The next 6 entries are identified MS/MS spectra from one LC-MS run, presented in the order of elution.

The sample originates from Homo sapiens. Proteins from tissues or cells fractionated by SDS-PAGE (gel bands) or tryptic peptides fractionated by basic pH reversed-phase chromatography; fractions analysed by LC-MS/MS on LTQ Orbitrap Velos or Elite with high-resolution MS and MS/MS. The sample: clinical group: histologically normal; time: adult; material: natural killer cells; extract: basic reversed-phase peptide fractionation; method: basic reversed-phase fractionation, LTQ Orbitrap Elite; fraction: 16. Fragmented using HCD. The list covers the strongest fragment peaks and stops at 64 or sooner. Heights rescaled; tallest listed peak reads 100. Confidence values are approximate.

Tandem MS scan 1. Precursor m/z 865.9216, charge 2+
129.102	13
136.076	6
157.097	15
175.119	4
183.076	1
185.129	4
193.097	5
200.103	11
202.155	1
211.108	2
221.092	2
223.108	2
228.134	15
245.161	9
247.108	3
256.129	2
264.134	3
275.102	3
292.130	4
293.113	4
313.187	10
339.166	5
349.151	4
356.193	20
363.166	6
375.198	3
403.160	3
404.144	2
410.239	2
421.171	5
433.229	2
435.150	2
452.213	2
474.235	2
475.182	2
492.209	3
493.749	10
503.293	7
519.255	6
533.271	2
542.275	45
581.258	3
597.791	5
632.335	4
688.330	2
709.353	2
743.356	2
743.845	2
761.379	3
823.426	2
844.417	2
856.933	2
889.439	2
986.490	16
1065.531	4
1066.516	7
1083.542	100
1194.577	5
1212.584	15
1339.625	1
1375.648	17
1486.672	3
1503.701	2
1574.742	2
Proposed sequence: (carb)-LAQYEPPQEEKRAE, 99%
Fragment matches: a1 = 129.102, imm Y = 136.076, b1 = 157.097, int AQ = 200.103, b2 = 228.134, int QY-CO = 264.134, int YE-H2O = 275.102, int QY = 292.130, int YE = 293.113, b3-NH3 = 339.166, b3 = 356.193, int AQY = 363.166, y3 = 375.198, int QYE-H2O = 403.160, int QYE = 421.171, int EPPQ = 452.213, int AQYE = 492.209, y8^2 = 493.749, y4 = 503.293, b4 = 519.255, y9-H2O^2 = 533.271, y9^2 = 542.275, int PPQEE = 581.258, y10-H2O^2 = 597.791, y5 = 632.335, y11^2 = 688.330, int PPQEEK = 709.353, y12-NH3^2 = 743.845, y6 = 761.379, y7 = 889.439, y8 = 986.490, y9-H2O = 1065.531, y9-NH3 = 1066.516, y9 = 1083.542, y10-H2O = 1194.577, y10 = 1212.584, b11-NH3 = 1339.625, y11 = 1375.648, y12-NH3 = 1486.672, y12 = 1503.701, y13 = 1574.742

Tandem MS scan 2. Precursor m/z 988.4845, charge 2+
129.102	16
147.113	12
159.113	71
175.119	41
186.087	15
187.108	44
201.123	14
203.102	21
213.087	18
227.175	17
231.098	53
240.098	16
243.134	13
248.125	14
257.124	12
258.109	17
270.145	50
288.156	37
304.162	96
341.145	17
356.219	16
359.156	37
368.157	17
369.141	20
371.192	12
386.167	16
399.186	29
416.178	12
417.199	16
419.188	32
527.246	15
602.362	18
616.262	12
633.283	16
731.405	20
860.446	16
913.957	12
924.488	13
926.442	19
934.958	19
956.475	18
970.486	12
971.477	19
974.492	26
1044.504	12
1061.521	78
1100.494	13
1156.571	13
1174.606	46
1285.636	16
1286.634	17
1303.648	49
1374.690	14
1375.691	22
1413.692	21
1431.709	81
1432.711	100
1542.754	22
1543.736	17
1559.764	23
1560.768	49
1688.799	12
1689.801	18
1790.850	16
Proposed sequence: SVTEQGAELSNEERNLLS, 99%
Fragment matches: a2 = 159.113, int QG = 186.087, b2 = 187.108, y2-H2O = 201.123, int TE-CO = 203.102, int TE-H2O = 213.087, int LL = 227.175, int TE = 231.098, int EQ-H2O = 240.098, int EL = 243.134, int QGA = 257.124, int EQ = 258.109, b3-H2O = 270.145, b3 = 288.156, int TEQ-H2O = 341.145, int TEQ = 359.156, int GAEL = 371.192, int EQGA = 386.167, b4-H2O = 399.186, int TEQG = 416.178, b4 = 417.199, b5-H2O = 527.246, y5 = 602.362, y6 = 731.405, y7 = 860.446, y8-H2O = 956.475, y8 = 974.492, y9-NH3 = 1044.504, y9 = 1061.521, y10 = 1174.606, y11-H2O = 1285.636, y11-H2O iso1 = 1286.634, y11 = 1303.648, y12 = 1374.690, y12 iso1 = 1375.691, y13-H2O = 1413.692, y13 = 1431.709, y13 iso1 = 1432.711, y14 = 1559.764, y15 = 1688.799, y15 iso1 = 1689.801

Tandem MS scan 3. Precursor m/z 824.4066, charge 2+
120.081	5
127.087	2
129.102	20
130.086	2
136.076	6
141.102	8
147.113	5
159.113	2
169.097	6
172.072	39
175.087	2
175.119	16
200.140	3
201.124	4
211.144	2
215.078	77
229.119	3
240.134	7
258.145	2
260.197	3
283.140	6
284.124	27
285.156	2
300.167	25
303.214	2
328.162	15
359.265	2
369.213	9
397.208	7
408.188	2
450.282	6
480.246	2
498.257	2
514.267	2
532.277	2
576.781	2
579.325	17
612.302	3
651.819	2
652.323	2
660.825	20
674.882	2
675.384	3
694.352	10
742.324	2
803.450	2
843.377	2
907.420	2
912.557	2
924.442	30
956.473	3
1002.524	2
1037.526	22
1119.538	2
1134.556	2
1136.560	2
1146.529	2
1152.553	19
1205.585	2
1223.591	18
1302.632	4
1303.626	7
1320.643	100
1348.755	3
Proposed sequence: (carb)-GNLPADITEDEFKR, 99%
Fragment matches: imm F = 120.081, int PA-CO = 141.102, int PA = 169.097, y1 = 175.119, int DI-CO = 201.124, int LP = 211.144, b2 = 215.078, int DI = 229.119, int PAD = 284.124, a3 = 300.167, y2 = 303.214, b3 = 328.162, int LPAD = 397.208, b4-NH3 = 408.188, y3 = 450.282, int PADIT = 498.257, y9^2 = 576.781, y4 = 579.325, y10^2 = 612.302, y11-H2O^2 = 651.819, y11-H2O^2 iso1 = 652.323, y11^2 = 660.825, y5 = 694.352, y7-NH3 = 907.420, y7 = 924.442, y8 = 1037.526, y9 = 1152.553, y10-H2O = 1205.585, y10 = 1223.591, y11-H2O = 1302.632, y11-NH3 = 1303.626, y11 = 1320.643

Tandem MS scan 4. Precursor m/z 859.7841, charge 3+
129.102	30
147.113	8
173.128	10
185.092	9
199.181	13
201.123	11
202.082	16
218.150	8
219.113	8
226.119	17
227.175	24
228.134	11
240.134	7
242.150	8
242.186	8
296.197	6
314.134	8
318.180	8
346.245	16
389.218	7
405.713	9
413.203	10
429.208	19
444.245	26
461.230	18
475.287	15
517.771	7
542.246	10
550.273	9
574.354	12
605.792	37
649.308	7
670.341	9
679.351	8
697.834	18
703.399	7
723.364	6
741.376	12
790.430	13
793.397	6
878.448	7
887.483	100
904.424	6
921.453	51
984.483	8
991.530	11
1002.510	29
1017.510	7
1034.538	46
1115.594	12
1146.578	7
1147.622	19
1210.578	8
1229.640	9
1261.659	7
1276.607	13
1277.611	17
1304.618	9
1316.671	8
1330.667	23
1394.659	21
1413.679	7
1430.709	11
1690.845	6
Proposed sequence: (carb)-SLQGLHNQLLNSNLDPSEVEKAK, 99%
Fragment matches: y1-H2O = 129.102, y1 = 147.113, int PS = 185.092, int LL-CO = 199.181, y2-NH3 = 201.123, int NS = 202.082, y2 = 218.150, b2-H2O = 226.119, int LL = 227.175, int LN = 228.134, int LQ = 242.150, int PSE = 314.134, y3 = 346.245, int LDPS = 413.203, b4 = 429.208, y8^2 = 444.245, b8^2 = 461.230, y4 = 475.287, b9^2 = 517.771, int PSEVE = 542.246, y5 = 574.354, int PSEVEK = 670.341, b6 = 679.351, y6 = 703.399, b13-NH3^2 = 723.364, y7 = 790.430, b7 = 793.397, y8 = 887.483, b8-NH3 = 904.424, b8 = 921.453, y9 = 1002.510, b9-NH3 = 1017.510, b9 = 1034.538, y10 = 1115.594, b10 = 1147.622, y11 = 1229.640, b11 = 1261.659, y12 = 1316.671, y13-NH3 = 1413.679, y13 = 1430.709, b15 = 1690.845

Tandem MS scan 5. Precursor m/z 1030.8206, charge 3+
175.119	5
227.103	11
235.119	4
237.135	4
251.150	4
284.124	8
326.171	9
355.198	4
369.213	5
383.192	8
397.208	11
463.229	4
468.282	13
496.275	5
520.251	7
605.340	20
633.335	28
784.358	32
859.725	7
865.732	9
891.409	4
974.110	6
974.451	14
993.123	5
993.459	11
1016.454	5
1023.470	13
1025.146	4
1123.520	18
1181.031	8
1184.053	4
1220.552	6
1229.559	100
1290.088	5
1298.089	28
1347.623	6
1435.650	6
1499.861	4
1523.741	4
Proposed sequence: LGPEVHPDTIYSVDWSRDGGLIC(cam)TSC(cam)R, 90%
Fragment matches: y1 = 175.119, int PE = 227.103, int HP = 235.119, int VH = 237.135, int GPE = 284.124, int PEV = 326.171, a4 = 369.213, int GPEV = 383.192, b4 = 397.208, int PEVH = 463.229, a5 = 468.282, b5 = 496.275, a6 = 605.340, b6 = 633.335, y13^2 = 784.358, y15^2 = 891.409, y25^3 = 974.110, y25^3 iso1 = 974.451, y26^3 = 993.123, y26^3 iso1 = 993.459, y17^2 = 1016.454, y9 = 1023.470, prec-NH3^3 = 1025.146, y19^2 = 1123.520, y20^2 = 1181.031, y21-H2O^2 = 1220.552, y21^2 = 1229.559, y22^2 = 1298.089, y23^2 = 1347.623, b14 = 1523.741

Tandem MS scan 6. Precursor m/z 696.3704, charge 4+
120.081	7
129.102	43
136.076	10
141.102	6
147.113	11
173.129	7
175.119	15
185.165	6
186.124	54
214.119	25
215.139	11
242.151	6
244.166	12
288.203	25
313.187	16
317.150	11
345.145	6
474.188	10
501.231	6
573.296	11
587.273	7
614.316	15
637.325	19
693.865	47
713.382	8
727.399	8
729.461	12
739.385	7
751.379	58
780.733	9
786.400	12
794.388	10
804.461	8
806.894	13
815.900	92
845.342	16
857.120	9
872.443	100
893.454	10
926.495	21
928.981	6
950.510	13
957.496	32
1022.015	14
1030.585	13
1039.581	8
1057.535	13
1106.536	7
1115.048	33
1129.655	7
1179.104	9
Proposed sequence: NVVLKDAEGILEDLQSYRGAGHEIR, 99%
Fragment matches: imm Y = 136.076, y1 = 175.119, a2 = 186.124, b2 = 214.119, int LQ = 242.151, y2 = 288.203, b3 = 313.187, y10^2 = 573.296, y11^2 = 637.325, y12^2 = 693.865, y7 = 739.385, y13^2 = 751.379, y21^3 = 786.400, y14-H2O^2 = 806.894, y14^2 = 815.900, y23^3 = 857.120, y15^2 = 872.443, b9 = 926.495, y16^2 = 928.981, y17^2 = 957.496, y18^2 = 1022.015, b10 = 1039.581, y19^2 = 1057.535, y20-NH3^2 = 1106.536, y20^2 = 1115.048, y21^2 = 1179.104